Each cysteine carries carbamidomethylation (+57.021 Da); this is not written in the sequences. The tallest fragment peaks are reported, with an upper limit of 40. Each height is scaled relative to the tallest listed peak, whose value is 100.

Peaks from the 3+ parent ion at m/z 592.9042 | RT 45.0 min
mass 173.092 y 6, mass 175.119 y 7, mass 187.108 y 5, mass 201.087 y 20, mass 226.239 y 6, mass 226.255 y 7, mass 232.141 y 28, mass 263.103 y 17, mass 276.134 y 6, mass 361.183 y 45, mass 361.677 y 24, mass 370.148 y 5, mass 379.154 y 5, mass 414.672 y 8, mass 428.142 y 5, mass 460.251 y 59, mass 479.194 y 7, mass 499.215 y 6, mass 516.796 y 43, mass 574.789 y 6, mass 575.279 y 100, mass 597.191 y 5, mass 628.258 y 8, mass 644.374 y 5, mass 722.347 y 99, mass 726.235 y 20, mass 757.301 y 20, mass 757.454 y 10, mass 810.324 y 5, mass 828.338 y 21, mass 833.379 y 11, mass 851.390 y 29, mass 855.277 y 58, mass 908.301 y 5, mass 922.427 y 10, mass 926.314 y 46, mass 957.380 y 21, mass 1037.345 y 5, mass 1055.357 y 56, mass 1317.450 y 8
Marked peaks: 173.092 int EA-28, 175.119 y1, 201.087 int EA, 232.141 y2, 263.103 int FD, 361.183 y3, 361.677 y6^2+, 379.154 b7-98^2+, 414.672 b8-98^2+, 428.142 b7^2+, 460.251 y4, 479.194 b9-98^2+, 499.215 b5-98, 575.279 y5, 597.191 b5, 628.258 b6-98, 722.347 y6, 726.235 b6, 757.301 b7-98, 828.338 b8-98, 833.379 y7-18, 851.390 y7, 855.277 b7, 908.301 b8-18, 922.427 y8, 926.314 b8, 957.380 b9-98, 1037.345 b9-18, 1055.357 b9, 1317.450 b11
Ranking:
1. KADS(+79.97)DEEAEFDVEGR: 0.99
Bond coverage: 10 of 14
Measured neutral mass: 1775.691 Da
Stretches of unproven order: K1-D5

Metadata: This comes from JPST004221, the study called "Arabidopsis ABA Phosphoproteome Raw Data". Organism: Arabidopsis thaliana. The sample: strain: Col-0; genotype: wild type; material: shoot; treatment: abscisic acid (ABA); dose: 50 µM; time: 90 min; extract: phosphopeptide enrichment (HAMMOC). Protein cleavage by trypsin. Instrument used: Q Exactive. Fragmentation used: HCD.